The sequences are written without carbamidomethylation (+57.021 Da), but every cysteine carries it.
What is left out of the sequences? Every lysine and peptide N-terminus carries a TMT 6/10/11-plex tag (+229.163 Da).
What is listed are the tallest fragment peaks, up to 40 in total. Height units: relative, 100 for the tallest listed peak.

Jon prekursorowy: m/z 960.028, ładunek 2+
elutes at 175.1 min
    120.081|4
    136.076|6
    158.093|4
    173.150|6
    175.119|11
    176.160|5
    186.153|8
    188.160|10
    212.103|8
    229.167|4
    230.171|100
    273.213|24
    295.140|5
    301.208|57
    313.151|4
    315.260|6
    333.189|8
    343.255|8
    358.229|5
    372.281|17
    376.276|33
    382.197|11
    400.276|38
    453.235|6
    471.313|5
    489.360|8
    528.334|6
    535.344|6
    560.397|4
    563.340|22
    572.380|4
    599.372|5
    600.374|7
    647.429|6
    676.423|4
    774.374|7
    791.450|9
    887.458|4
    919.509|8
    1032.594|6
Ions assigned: 175.119 y1 +R, 333.189 y3 +AS, 774.374 y7, 887.458 y8 +L, 301.208 b1 +A, 400.276 b2 +V, 563.340 b3 +Y, 676.423 b4 +I, 791.450 b5 +D, 919.509 b6 +Q, 1032.594 b7 +I, 158.093 y1-NH3, 273.213 a1, 372.281 a2, 535.344 a3, 212.103 PN internal, 295.140 PNT-H2O internal, 313.151 PNT internal, 136.076 immonium Y, 230.171 whole tag
Suggested sequence: AVYIDQILPNTEASR
Confidence: very high
Mods: only the fixed ones
Elemental formula: C82[13C]4H140N21[15N]O27
Calculated mass: 1918.0363 Da
Explained intensity: 70%
Bond coverage: 10 of 14
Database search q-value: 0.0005
Observed mass: 1918.041 Da

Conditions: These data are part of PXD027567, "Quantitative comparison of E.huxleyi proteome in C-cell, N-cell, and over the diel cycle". The sample derives from Emiliania huxleyi. Protein cleavage by trypsin. Note that the data were acquired on Q Exactive HF with HCD fragmentation.